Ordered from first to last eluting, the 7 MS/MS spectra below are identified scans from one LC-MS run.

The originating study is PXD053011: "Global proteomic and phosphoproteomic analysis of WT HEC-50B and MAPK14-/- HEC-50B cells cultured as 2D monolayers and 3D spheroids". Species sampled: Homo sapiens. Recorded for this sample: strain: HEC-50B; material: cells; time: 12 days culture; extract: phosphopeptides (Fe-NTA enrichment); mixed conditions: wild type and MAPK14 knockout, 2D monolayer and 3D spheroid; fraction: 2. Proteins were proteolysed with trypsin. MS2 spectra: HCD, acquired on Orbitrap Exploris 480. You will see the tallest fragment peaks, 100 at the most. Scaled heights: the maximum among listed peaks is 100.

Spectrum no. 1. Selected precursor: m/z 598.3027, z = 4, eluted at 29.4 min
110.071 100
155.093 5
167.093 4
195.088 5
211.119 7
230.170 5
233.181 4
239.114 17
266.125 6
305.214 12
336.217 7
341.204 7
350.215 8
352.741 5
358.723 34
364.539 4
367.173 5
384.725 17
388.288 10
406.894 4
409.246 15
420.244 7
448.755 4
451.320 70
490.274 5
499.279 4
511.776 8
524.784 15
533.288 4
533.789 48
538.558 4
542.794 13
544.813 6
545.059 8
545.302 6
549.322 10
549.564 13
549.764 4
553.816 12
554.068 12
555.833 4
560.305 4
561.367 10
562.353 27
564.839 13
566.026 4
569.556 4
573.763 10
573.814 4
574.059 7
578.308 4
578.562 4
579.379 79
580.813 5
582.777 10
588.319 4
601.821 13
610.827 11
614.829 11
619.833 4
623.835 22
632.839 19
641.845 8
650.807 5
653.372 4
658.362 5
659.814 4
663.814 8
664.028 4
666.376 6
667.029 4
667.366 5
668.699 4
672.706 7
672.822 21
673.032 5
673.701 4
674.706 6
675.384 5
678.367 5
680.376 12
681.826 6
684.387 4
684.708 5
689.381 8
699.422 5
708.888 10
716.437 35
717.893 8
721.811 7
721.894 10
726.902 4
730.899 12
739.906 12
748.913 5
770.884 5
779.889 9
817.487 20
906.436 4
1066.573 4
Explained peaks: [(451.320, "y1"), (579.379, "y2"), (716.437, "y3"), (358.723, "y3++"), (817.487, "y4"), (409.246, "y4++"), (564.839, "y7++"), (699.422, "b3"), (350.215, "b3++"), (561.367, "y2-H2O"), (555.833, "y7-H2O++"), (384.725, "b4-H3PO4++"), (420.244, "b5-H3PO4++"), (448.755, "b6-H3PO4++"), (499.279, "b7-H3PO4++"), (582.777, "b8-H3PO4++"), (681.826, "b10-H3PO4++"), (721.811, "b10-H2O++"), (573.814, "p-H3PO4++++"), (211.119, "internal TH-CO"), (239.114, "internal TH"), (266.125, "internal HQ"), (367.173, "internal THQ"), (110.071, "Imm-H"), (305.214, "intact tag")]
Top candidate: (tmtpro)-RTHS(ph)AGTS(ph)PTITHQK(tmtpro)
ID confidence: fairly high
Chemical formula: C83[13C]14H164N26[15N]4O35P2
Explained intensity: 45%
Bond coverage: 6 of 14

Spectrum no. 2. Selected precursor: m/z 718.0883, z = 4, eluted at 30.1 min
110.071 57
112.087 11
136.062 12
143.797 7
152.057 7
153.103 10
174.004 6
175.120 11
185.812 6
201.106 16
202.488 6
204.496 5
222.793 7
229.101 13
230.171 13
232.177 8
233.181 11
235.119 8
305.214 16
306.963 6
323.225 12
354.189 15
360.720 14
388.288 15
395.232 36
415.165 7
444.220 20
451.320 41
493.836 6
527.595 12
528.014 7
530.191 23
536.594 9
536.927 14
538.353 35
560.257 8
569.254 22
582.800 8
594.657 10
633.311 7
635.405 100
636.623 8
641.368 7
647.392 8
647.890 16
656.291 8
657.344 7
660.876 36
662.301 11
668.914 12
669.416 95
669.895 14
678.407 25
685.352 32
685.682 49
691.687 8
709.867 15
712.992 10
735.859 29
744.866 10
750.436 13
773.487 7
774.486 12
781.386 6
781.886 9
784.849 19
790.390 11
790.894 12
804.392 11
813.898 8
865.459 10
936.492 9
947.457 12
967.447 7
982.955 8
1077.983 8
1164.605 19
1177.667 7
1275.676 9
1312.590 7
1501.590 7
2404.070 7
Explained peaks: [(451.320, "y1"), (538.353, "y2"), (635.405, "y3"), (750.436, "y4"), (865.459, "y5"), (936.492, "y6"), (1164.605, "y8"), (582.800, "y8++"), (360.720, "b4++"), (444.220, "b5++"), (784.849, "b11++"), (569.254, "b12+++"), (982.955, "y15-H2O++"), (395.232, "b5-H3PO4++"), (967.447, "b6-NH3"), (735.859, "b11-H3PO4++"), (804.392, "b12-H3PO4++"), (415.165, "internal PMAD"), (530.191, "internal PMADD"), (110.071, "Imm-H"), (112.087, "Imm-R-NH3"), (305.214, "intact tag")]
Top candidate: (tmtpro)-TASRS(ph)PASC(cam)HEHPMADDPSK(tmtpro)
ID confidence: high
Chemical formula: C103[13C]14H188N31[15N]4O42PS2
Explained intensity: 40%
Bond coverage: 10 of 19

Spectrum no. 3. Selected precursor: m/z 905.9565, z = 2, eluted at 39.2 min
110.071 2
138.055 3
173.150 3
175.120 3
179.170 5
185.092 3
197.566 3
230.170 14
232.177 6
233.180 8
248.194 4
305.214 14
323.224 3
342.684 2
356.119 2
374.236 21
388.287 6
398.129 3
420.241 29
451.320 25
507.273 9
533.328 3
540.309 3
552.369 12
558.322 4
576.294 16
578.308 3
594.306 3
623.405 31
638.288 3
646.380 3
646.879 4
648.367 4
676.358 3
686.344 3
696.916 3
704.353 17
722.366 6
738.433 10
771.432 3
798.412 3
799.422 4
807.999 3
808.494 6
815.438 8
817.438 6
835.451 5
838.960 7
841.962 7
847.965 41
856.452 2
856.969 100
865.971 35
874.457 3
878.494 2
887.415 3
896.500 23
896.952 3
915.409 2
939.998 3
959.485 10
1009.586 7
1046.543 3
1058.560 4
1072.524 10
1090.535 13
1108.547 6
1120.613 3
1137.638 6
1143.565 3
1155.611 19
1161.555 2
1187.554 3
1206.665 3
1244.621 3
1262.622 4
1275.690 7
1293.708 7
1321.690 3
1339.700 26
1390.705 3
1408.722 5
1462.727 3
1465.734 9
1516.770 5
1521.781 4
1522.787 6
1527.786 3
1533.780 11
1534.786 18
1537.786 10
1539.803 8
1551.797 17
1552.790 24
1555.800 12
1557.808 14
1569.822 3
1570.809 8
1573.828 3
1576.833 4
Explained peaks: [(451.320, "y1"), (552.369, "y2"), (623.405, "y3"), (738.433, "y4"), (896.500, "y6"), (1009.586, "y7"), (1137.638, "y8"), (420.241, "b1"), (507.273, "b2"), (915.409, "b5"), (878.494, "y6-H2O"), (1120.613, "y8-NH3"), (1206.665, "y9-H3PO4"), (1293.708, "y10-H3PO4"), (576.294, "b3-H3PO4"), (704.353, "b4-H3PO4"), (817.438, "b5-H3PO4"), (874.457, "b6-H3PO4"), (1090.535, "b8-H3PO4"), (1262.622, "b10-H3PO4"), (887.415, "a5"), (856.969, "p-H3PO4++"), (896.952, "p-H2O++"), (305.214, "intact tag")]
Top candidate: (tmtpro)-DSS(ph)QLGTDATK(tmtpro)
ID confidence: high
Chemical formula: C60[13C]14H126N15[15N]4O30P
Explained intensity: 40%
Bond coverage: 9 of 10

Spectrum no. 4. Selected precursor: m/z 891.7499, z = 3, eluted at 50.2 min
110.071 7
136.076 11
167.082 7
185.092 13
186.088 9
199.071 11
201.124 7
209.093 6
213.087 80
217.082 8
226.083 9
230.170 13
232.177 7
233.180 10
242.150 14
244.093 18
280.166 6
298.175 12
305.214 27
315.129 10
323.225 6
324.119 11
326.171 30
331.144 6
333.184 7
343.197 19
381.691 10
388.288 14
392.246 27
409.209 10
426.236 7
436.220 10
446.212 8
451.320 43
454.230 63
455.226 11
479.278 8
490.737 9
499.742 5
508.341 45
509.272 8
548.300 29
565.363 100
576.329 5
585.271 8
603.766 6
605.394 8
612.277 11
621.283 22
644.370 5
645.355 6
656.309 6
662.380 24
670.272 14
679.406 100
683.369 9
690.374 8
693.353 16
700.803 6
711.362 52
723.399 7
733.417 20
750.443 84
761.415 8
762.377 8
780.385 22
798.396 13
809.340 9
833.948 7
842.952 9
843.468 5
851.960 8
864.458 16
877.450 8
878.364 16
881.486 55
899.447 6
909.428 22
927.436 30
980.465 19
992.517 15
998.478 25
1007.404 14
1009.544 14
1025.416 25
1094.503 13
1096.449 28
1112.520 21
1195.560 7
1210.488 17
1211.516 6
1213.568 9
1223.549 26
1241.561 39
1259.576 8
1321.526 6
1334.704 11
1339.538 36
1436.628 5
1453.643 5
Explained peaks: [(451.320, "y1"), (508.341, "y2"), (565.363, "y3"), (679.406, "y4"), (750.443, "y5"), (881.486, "y6"), (1009.544, "y7"), (1334.704, "y10"), (392.246, "b1"), (479.278, "b2"), (809.340, "b4"), (1025.416, "b6"), (1096.449, "b7"), (1210.488, "b8"), (1339.538, "b9"), (662.380, "y4-NH3"), (733.417, "y5-NH3"), (864.458, "y6-NH3"), (992.517, "y7-NH3"), (548.300, "b3-H3PO4"), (711.362, "b4-H3PO4"), (798.396, "b5-H3PO4"), (878.364, "b5-H2O"), (927.436, "b6-H3PO4"), (1007.404, "b6-H2O"), (998.478, "b7-H3PO4"), (1112.520, "b8-H3PO4"), (1241.561, "b9-H3PO4"), (1321.526, "b9-H2O"), (1453.643, "b11-H3PO4"), (185.092, "internal PD-CO"), (186.088, "internal AN"), (199.071, "internal SE-H2O"), (213.087, "internal PD"), (217.082, "internal SE"), (226.083, "internal NE-H2O"), (242.150, "internal LQ"), (244.093, "internal NE"), (315.129, "internal EAN"), (326.171, "internal PDL"), (331.144, "internal QMA"), (454.230, "internal PDLQ"), (585.271, "internal PDLQM"), (656.309, "internal PDLQMA"), (136.076, "Imm-Y"), (305.214, "intact tag")]
Top candidate: (tmtpro)-SSS(ph)YSEANEPDLQMANGGK(tmtpro)
ID confidence: fairly high
Also possible: (tmtpro)-SS(ph)SYSEANEPDLQMANGGK(tmtpro) (very low)
Chemical formula: C96[13C]14H176N25[15N]4O43PS
Explained intensity: 70%
Bond coverage: 14 of 18

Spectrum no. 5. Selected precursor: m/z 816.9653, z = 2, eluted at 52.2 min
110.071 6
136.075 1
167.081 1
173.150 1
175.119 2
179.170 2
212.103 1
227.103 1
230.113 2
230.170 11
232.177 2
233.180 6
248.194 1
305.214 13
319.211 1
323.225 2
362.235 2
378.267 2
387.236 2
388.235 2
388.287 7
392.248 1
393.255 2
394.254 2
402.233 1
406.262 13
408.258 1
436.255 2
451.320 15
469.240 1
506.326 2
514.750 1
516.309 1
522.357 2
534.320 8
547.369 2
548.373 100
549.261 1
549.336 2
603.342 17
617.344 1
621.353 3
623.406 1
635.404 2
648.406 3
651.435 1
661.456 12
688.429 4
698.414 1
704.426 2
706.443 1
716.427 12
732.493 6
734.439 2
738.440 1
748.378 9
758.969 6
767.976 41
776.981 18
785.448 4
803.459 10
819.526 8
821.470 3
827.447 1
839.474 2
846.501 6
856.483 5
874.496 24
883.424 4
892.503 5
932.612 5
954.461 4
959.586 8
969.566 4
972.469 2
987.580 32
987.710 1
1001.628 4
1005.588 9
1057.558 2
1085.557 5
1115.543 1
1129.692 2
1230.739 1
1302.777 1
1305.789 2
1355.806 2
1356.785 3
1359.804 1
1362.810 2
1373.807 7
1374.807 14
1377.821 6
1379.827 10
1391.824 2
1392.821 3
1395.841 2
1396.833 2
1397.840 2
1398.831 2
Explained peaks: [(451.320, "y1"), (548.373, "y2"), (661.456, "y3"), (732.493, "y4"), (819.526, "y5"), (932.612, "y6"), (406.262, "b1"), (534.320, "b2"), (972.469, "b6"), (1085.557, "b7"), (1001.628, "y7-H3PO4"), (1129.692, "y8-H3PO4"), (516.309, "b2-H2O"), (603.342, "b3-H3PO4"), (716.427, "b4-H3PO4"), (803.459, "b5-H3PO4"), (883.424, "b5-H2O"), (874.496, "b6-H3PO4"), (954.461, "b6-H2O"), (987.580, "b7-H3PO4"), (378.267, "a1"), (506.326, "a2"), (1057.558, "a7"), (767.976, "p-H3PO4++"), (305.214, "intact tag")]
Top candidate: (tmtpro)-TQS(ph)LSALPK(tmtpro)
ID confidence: high
Chemical formula: C57[13C]14H124N13[15N]4O23P
Explained intensity: 59%
Bond coverage: 8 of 8

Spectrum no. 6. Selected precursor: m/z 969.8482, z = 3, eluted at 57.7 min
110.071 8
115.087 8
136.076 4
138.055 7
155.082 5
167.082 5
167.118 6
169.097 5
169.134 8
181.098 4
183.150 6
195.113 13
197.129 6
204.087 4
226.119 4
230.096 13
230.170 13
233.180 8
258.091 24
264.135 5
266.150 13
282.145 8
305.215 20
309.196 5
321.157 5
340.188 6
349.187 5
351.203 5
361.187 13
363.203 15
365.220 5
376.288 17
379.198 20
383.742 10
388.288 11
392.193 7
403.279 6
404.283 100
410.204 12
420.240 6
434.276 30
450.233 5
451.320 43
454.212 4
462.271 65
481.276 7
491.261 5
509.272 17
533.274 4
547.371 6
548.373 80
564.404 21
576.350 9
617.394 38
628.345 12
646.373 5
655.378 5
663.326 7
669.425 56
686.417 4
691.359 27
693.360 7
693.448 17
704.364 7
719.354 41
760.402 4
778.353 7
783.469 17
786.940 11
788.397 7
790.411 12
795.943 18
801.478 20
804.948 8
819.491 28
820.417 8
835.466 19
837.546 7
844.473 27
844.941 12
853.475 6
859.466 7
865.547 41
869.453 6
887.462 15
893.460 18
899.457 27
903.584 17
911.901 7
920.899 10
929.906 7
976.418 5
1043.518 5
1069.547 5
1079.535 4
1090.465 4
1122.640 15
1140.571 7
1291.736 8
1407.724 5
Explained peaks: [(451.320, "y1"), (548.373, "y2"), (899.457, "y5"), (450.233, "y5++"), (1407.724, "y11"), (704.364, "y11++"), (844.941, "y14++"), (893.460, "y15++"), (404.283, "b1"), (669.425, "b4"), (865.547, "b6"), (1122.640, "b8"), (617.394, "y3-H3PO4"), (349.187, "y3-H2O++"), (801.478, "y5-H3PO4"), (655.378, "y11-H3PO4++"), (795.943, "y14-H3PO4++"), (844.473, "y15-H3PO4++"), (376.288, "a1"), (264.135, "internal PPS-H2O"), (266.150, "internal PPA"), (282.145, "internal PPS"), (363.203, "internal PPAP"), (365.220, "internal PAPV"), (379.198, "internal PPPS"), (410.204, "internal PGPSA"), (454.212, "internal PVPC(cam)"), (462.271, "internal PPAPV"), (509.272, "internal PGPSAV"), (533.274, "internal PPPSPG"), (305.215, "intact tag")]
Top candidate: (tmtpro)-VPPAPVPC(cam)PPPSPGPSAVPSS(ph)PK(tmtpro)
ID confidence: high
Chemical formula: C117[13C]14H210N27[15N]4O38PS
Explained intensity: 52%
Bond coverage: 9 of 22

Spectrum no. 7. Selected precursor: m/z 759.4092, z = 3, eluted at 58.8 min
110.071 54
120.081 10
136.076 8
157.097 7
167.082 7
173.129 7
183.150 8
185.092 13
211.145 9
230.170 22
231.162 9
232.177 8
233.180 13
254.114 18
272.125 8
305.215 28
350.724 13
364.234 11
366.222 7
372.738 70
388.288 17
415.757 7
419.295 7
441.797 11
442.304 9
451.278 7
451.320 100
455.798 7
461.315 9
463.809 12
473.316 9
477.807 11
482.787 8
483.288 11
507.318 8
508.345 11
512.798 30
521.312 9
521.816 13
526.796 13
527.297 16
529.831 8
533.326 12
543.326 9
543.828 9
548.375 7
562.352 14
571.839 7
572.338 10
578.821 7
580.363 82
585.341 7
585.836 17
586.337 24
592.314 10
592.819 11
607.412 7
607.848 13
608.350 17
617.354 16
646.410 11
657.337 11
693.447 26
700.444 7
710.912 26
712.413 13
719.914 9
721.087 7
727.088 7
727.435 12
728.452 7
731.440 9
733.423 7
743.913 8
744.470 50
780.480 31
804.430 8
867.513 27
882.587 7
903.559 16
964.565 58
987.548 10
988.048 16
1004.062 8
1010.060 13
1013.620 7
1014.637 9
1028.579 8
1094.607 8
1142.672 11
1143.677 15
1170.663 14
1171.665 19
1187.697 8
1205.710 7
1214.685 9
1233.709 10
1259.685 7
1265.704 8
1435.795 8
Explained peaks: [(451.320, "y1"), (580.363, "y2"), (693.447, "y3"), (780.480, "y4"), (867.513, "y5"), (964.565, "y6"), (482.787, "y6++"), (461.315, "b1"), (231.162, "b1++"), (526.796, "b6++"), (592.314, "b7++"), (562.352, "y2-H2O"), (744.470, "b4-H3PO4"), (372.738, "b4-H3PO4++"), (477.807, "b6-H3PO4++"), (543.326, "b7-H3PO4++"), (1214.685, "b8-H3PO4"), (607.848, "b8-H3PO4++"), (254.114, "internal PSS-H2O"), (272.125, "internal PSS"), (305.215, "intact tag"), (527.297, "b6++ isotope"), (543.828, "b7-H3PO4++ isotope"), (592.819, "b7++ isotope"), (608.350, "b8-H3PO4++ isotope")]
Top candidate: (tmtpro)-RITS(ph)PLMEPSSIEK(tmtpro)
ID confidence: fairly high
Chemical formula: C84[13C]14H169N20[15N]4O32PS
Explained intensity: 44%
Bond coverage: 9 of 13